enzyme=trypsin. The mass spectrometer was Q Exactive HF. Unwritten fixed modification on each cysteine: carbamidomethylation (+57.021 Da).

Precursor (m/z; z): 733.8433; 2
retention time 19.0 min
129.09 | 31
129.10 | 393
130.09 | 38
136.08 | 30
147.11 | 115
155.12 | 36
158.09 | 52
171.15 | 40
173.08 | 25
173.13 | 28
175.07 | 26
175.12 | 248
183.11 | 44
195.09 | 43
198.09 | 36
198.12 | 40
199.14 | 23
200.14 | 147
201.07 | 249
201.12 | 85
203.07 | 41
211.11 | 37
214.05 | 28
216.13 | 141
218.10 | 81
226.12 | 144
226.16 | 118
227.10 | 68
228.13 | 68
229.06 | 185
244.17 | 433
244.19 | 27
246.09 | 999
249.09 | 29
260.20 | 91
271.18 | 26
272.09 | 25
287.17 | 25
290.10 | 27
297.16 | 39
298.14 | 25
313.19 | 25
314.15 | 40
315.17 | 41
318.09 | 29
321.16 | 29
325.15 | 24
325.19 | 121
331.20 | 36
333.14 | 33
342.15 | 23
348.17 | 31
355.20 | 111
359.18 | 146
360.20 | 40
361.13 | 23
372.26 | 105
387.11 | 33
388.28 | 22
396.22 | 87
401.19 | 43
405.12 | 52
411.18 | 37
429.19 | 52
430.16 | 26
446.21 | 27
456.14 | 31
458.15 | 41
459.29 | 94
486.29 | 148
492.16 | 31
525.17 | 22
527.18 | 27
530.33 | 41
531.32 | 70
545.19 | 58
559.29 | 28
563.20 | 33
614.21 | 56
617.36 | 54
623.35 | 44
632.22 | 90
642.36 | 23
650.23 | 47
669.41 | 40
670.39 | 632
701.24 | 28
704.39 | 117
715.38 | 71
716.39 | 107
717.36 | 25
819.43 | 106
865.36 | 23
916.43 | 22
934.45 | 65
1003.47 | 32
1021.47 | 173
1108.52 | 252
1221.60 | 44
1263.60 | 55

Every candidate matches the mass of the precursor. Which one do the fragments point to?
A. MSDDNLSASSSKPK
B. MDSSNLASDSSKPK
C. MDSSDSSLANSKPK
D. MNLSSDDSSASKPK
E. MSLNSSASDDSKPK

Candidate D: MNLSSDDSSASKPK. The counts of b and y ions that match are 6 for A, 5 for B, 4 for C, 15 for D and 7 for E.

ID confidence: high, 99%
Peaks accounted for: 129.10 y1-H2O | 130.09 y1-NH3 | 147.11 y1 | 218.10 a2 | 226.16 y2-H2O | 229.06 b2-NH3 | 244.17 y2 | 246.09 b2 | 272.09 internal SSD-H2O | 287.17 internal ASK | 290.10 internal SSD | 297.16 internal NLS-H2O | 313.19 internal SKP | 315.17 internal NLS | 318.09 internal SDD | 333.14 internal SSAS | 342.15 b3-NH3 | 359.18 b3 | 361.13 internal DSSA | 372.26 y3 | 405.12 internal SSDD | 429.19 b4-NH3 | 446.21 b4 | 459.29 y4 | 530.33 y5 | 617.36 y6 | 704.39 y7 | 819.43 y8 | 916.43 y9-H2O | 934.45 y9 | 1003.47 y10-H2O | 1021.47 y10 | 1108.52 y11 | 1221.60 y12